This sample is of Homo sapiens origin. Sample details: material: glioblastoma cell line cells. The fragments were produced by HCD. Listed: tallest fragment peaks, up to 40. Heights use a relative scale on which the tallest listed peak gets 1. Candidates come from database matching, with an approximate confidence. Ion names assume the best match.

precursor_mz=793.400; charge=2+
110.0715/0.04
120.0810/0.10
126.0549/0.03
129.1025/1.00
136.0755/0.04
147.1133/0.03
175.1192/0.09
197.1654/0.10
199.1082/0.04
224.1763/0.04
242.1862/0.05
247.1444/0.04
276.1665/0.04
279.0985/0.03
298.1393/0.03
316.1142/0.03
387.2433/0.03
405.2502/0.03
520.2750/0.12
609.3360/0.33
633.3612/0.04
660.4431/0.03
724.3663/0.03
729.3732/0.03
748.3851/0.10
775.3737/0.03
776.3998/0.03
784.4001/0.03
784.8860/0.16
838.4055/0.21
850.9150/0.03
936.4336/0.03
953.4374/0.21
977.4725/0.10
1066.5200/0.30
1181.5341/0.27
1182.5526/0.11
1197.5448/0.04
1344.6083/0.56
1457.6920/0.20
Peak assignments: 136.0755 -> imm Y | 175.1192 -> y(1) | 224.1763 -> b(2)-H2O | 242.1862 -> b(2) | 276.1665 -> y(2) | 279.0985 -> internal YD | 387.2433 -> b(3)-H2O | 405.2502 -> b(3) | 520.2750 -> b(4) | 609.3360 -> y(5) | 633.3612 -> b(5) | 724.3663 -> y(6) | 748.3851 -> b(6) | 784.8860 -> parent-NH3++ | 838.4055 -> y(7) | 953.4374 -> y(8) | 1066.5200 -> y(9) | 1181.5341 -> y(10) | 1197.5448 -> b(10) | 1344.6083 -> y(11) | 1457.6920 -> y(12)
Proposed peptide: KLYDLDNDGYITR, 0.99
Calculated monoisotopic mass: 1584.7784 Da | Intensity explained: 61% | Protein: Neuronal calcium sensor 1 (NCS1, P62166) | Species: Homo sapiens | Order not shown by the fragments: G9-Y10